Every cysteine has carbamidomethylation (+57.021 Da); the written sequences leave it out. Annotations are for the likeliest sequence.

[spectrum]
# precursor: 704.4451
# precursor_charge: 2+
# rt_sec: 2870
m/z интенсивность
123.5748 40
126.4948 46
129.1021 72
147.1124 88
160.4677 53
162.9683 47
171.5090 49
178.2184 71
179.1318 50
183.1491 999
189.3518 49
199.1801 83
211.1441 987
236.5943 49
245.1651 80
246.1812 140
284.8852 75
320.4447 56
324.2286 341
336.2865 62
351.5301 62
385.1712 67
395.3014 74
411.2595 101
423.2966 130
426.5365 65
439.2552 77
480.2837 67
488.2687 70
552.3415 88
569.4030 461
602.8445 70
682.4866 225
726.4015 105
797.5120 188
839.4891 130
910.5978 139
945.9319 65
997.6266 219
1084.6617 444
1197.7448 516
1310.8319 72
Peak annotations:
147.1124,y1
246.1812,y2
569.4030,y5
682.4866,y6
797.5120,y7
910.5978,y8
997.6266,y9
1084.6617,y10
1197.7448,y11
1310.8319,y12
211.1441,b2
324.2286,b3
411.2595,b4
726.4015,b7
839.4891,b8
129.1021,y1-18
480.2837,b5-18
183.1491,a2
423.2966,int PLLV
439.2552,int IDLP
Likeliest peptide: PLLSSIDLPLLVK
P(correct): 99%
Calculated mass: 1406.8749 Da
Intensity explained: 80%
Observed mass: 1406.876 Da
Cleavage: one end was not made by the enzyme
Stretches of unproven order: P9-L11

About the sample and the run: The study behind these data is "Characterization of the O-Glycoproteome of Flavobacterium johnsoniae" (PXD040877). The sample under study is from Flavobacterium johnsoniae UW101. Digest: trypsin. Mass spectrometer used: Orbitrap Fusion Lumos.